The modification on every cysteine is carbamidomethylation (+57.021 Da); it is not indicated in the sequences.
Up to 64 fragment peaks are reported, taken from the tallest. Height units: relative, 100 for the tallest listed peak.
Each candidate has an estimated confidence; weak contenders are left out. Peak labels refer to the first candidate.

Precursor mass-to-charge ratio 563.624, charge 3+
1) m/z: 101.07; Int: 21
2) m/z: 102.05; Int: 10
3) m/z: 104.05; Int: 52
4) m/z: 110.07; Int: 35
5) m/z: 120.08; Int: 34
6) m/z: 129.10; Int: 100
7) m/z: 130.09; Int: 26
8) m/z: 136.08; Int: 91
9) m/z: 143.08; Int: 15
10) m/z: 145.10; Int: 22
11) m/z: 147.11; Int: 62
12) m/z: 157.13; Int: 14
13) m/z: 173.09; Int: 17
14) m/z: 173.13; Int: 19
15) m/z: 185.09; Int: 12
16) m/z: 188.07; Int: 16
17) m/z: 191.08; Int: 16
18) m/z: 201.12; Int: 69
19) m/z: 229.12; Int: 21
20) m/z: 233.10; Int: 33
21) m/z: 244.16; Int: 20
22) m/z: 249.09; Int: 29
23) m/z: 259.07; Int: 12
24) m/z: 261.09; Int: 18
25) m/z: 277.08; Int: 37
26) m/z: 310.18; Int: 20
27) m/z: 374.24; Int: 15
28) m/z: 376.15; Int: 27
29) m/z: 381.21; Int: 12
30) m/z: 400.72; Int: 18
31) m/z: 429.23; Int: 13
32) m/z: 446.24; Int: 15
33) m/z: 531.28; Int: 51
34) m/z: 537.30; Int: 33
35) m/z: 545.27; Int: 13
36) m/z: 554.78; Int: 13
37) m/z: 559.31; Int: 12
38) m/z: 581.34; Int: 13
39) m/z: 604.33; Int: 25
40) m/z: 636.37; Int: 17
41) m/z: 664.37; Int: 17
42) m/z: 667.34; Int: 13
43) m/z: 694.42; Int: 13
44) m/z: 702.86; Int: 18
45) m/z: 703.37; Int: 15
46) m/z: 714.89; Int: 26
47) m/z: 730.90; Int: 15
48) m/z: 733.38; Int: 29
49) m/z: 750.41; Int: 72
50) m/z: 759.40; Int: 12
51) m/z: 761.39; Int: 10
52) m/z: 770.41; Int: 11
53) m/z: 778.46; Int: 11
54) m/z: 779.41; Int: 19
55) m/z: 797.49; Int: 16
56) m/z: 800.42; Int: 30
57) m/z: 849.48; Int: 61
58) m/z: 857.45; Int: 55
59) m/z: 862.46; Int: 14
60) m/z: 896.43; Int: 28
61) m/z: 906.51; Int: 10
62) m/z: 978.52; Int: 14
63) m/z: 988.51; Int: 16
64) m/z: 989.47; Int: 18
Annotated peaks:
  147.11 y(1) +K
  310.18 y(2) +Y
  381.21 y(3) +A
  581.34 y(5) +TV
  694.42 y(6) +I
  664.37 y(11)^2
  714.89 y(12)^2 +T
  779.41 y(13)^2 +E
  261.09 b(2) +ME
  554.78 b(9)^2
  129.10 y(1)-H2O
  130.09 y(1)-NH3
  770.41 y(13)-H2O^2
  233.10 a(2)
  102.05 immonium E
  104.05 immonium M
  136.08 immonium Y
ID: METVENKYITVAYK, 0.99
Explained intensity: 33%
Likely co-fragmented peptide: M[+15.9949]EVNVYNIK, charge 2, m/z 563.28; its peaks: b(2) 277.08, y(3) 374.24, b(3) 376.15, y(4) 537.30, y(5) 636.37, y(6) 750.41, y(7) 849.48, y(8) 978.52

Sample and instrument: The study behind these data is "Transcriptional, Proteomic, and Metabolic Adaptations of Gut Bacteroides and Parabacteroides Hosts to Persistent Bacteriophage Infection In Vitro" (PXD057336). Protein digestion was performed with trypsin. Setup: Orbitrap Exploris 480, HCD.